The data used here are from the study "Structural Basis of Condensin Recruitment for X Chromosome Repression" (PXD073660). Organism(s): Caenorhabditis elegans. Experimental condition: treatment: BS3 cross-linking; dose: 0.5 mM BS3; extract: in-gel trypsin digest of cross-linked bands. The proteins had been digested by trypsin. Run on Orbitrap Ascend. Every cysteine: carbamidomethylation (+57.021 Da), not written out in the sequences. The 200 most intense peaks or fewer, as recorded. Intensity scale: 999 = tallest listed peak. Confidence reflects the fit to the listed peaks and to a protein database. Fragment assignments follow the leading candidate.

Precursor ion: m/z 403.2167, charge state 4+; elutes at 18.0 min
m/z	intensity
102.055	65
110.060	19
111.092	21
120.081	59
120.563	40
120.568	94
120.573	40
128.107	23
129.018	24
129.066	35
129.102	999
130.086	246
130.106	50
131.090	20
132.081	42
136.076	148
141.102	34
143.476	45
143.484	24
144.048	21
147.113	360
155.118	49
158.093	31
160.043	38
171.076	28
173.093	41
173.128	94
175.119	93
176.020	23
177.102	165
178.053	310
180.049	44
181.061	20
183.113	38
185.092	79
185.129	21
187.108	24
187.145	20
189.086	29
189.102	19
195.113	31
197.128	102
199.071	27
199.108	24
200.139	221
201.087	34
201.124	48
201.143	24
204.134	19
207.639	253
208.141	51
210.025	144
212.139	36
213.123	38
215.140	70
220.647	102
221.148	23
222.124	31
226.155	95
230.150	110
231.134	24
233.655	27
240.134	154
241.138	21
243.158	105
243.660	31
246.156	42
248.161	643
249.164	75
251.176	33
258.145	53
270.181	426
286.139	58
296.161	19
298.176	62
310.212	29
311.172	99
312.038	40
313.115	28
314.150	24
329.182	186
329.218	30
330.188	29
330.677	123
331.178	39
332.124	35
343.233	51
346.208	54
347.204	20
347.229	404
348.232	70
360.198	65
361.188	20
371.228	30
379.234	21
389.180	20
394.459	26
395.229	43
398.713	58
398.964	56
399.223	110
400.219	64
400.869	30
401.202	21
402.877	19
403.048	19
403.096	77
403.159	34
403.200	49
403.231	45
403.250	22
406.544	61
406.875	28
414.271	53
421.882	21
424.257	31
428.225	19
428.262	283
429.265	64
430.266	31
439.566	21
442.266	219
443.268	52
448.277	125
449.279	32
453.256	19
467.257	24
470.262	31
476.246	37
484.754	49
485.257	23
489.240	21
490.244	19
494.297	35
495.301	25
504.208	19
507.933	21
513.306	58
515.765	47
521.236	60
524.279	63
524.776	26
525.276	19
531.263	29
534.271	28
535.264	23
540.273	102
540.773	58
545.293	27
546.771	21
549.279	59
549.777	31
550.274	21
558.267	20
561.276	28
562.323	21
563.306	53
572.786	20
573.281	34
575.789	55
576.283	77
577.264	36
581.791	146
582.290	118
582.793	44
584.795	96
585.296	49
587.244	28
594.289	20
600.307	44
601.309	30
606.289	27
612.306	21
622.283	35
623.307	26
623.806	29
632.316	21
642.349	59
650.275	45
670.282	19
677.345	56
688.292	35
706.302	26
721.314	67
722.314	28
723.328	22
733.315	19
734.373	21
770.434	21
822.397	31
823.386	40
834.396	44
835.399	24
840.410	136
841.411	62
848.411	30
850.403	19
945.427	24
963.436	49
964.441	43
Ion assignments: immonium E (102.055), y1-18 (129.102), y1-17 (130.086), y1-18+i (130.106), y1-17+i (131.090), immonium Y (136.076), y1 (147.113), internal AE-28 (173.093), internal TV-28 (173.128), b2-17 (183.113), internal IA (185.129), b2 (200.139), internal AE (201.087), internal TV (201.124), b2+i (201.143), b4-17^2 (213.123), y2-18 (230.150), y2-17 (231.134), internal KE-18 (240.134), internal KE-18+i (241.138), y2 (248.161), y2+i (249.164), internal KE (258.145), b3-18 (311.172), b3 (329.182), y3-18 (329.218), b3+i (330.188), y3 (347.229), y3+i (348.232), internal KEI (371.228), p-18^4 (398.713), p-17^4 (398.964), a4 (414.271), b11^3 (421.882), b4-18 (424.257), y4-18 (430.266), b4 (442.266), b4+i (443.268), y4 (448.277), y4+i (449.279), b8^2 (467.257), y8-17^2 (476.246), y8^2 (484.754), y8^2+i (485.257), b5 (513.306), b9-17^2 (515.765), internal KYND (521.236), b9^2 (524.279), b9^2+i (524.776), b9^2+2i (525.276), y9-18^2 (540.273), y9-18^2+i (540.773), y5-18 (545.293), y9^2 (549.279), y9^2+i (549.777), y9^2+2i (550.274), y5 (563.306), b10-18^2 (572.786), b10-17^2 (573.281), y10-18^2 (575.789), y10-17^2 (576.283), b10^2 (581.791), b10^2+i (582.290), b10^2+2i (582.793), y10^2 (584.795), y10^2+i (585.296), b11-18^2 (623.307), b11-17^2 (623.806), b11^2 (632.316), b6 (642.349), y6 (677.345), b7 (770.434), y7-18 (822.397), y7-17 (823.386), y7 (840.410), y7+i (841.411)
Hits: {"AKEIAEKYNDTVTK": 0.99}
Modifications: none; Mass error: +1.1 ppm; Bond coverage: 12 of 13; Order not shown by the fragments: A1-K2